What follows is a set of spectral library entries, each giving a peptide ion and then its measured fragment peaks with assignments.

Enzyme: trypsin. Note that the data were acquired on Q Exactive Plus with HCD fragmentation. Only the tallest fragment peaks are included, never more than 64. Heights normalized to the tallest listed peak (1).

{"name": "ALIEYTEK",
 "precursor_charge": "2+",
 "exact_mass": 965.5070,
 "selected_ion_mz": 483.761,
 "peaks": [[70.066,0.12],[70.424,0.08],[72.081,0.20],[74.061,0.06,"T immonium"],[84.045,0.04,"E-H2O immonium"],[84.081,0.55,"K-NH3 immonium"],[86.097,1.00,"L/I immonium"],[87.056,0.02],[88.040,0.03],[97.664,0.03],[101.071,0.03],[101.108,0.04,"K immonium"],[102.055,0.05,"E immonium"],[110.071,0.09],[120.081,0.10],[129.102,0.58,"y_1-H2O+"],[130.086,0.14,"y_1-NH3+"],[136.076,0.20,"Y immonium"],[143.118,0.03],[147.113,0.24,"y_1+"],[157.133,0.51,"a_2+"],[159.077,0.02],[159.092,0.03],[171.113,0.02],[173.128,0.03],[175.119,0.04],[183.113,0.02],[183.149,0.08],[185.128,0.20,"b_2+"],[185.165,0.03],[197.129,0.02],[199.180,0.04],[200.139,0.04],[201.124,0.03],[207.113,0.03],[211.145,0.02],[215.139,0.07,"internal IE-CO"],[231.096,0.03,"internal TE"],[240.133,0.03],[243.133,0.09,"internal IE"],[249.161,0.02],[258.143,0.06,"y_2-H2O+"],[260.196,0.05],[265.119,0.02,"internal YT"],[276.154,0.05,"y_2+"],[286.156,0.04],[293.113,0.03,"internal EY"],[316.129,0.05],[376.150,0.03],[377.202,0.08,"y_3+"],[406.198,0.02,"internal IEY"],[415.197,0.03],[423.259,0.06],[474.763,0.03],[479.193,0.07],[522.258,0.02,"y_4-H2O+"],[540.266,0.12,"y_4+"],[651.294,0.04,"y_5-H2O+"],[669.307,0.15,"y_5+"],[706.354,0.02],[723.378,0.02],[738.381,0.09],[782.391,0.18,"y_6+"],[837.448,0.05]]}
Estimated confidence: very high, 99%

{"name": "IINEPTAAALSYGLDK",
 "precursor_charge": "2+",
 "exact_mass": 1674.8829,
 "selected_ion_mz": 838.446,
 "peaks": [[120.080,0.56],[129.102,1.00,"y_1-H2O+"],[130.086,0.26,"y_1-NH3+"],[136.075,0.81,"Y immonium"],[143.117,0.14,"internal GL-CO"],[147.112,0.56,"y_1+"],[157.133,0.16,"internal AL-CO"],[159.075,0.13],[159.091,0.12],[171.112,0.19,"internal GL"],[173.091,0.12,"internal TA"],[173.127,0.18,"internal LS-CO"],[175.118,0.18],[185.127,0.13,"internal AL"],[185.164,0.17],[186.086,0.12],[187.071,0.15],[199.107,0.14,"internal PT"],[199.180,0.66,"a_2+"],[201.123,0.24,"internal LS"],[212.102,0.11],[213.086,0.12],[213.159,0.15],[215.138,0.16],[216.096,0.18,"internal NE-CO"],[226.081,0.20,"internal NE-H2O"],[226.117,0.12],[227.175,0.40,"b_2+"],[228.134,0.19,"internal IN"],[229.115,0.17,"internal LD"],[242.149,0.15],[244.091,0.47,"internal NE"],[244.164,0.19],[249.159,0.12],[258.144,0.18],[260.196,0.14],[262.139,0.14,"y_2+"],[315.130,0.21],[341.218,0.30,"b_3+"],[357.175,0.16,"internal INE"],[407.228,0.11],[432.245,0.18,"y_4+"],[470.261,0.12,"b_4+"],[595.306,0.14,"y_5+"],[603.820,0.21,"y_12++"],[682.338,0.35,"y_6+"],[795.423,0.16,"y_7+"],[816.414,0.13],[829.939,0.12,"parent-NH3++"],[834.465,0.12],[866.464,0.26,"y_8+"],[937.496,0.25,"y_9+"],[963.508,0.20],[1008.533,0.19,"y_10+"],[1062.568,0.12],[1099.551,0.11],[1100.555,0.15],[1109.574,0.12,"y_11+"],[1119.564,0.12],[1133.596,0.11],[1153.554,0.19],[1206.632,1.00,"y_12+"],[1262.666,0.16],[1449.712,0.18,"y_14+"]]}
Estimated confidence: very high, 99%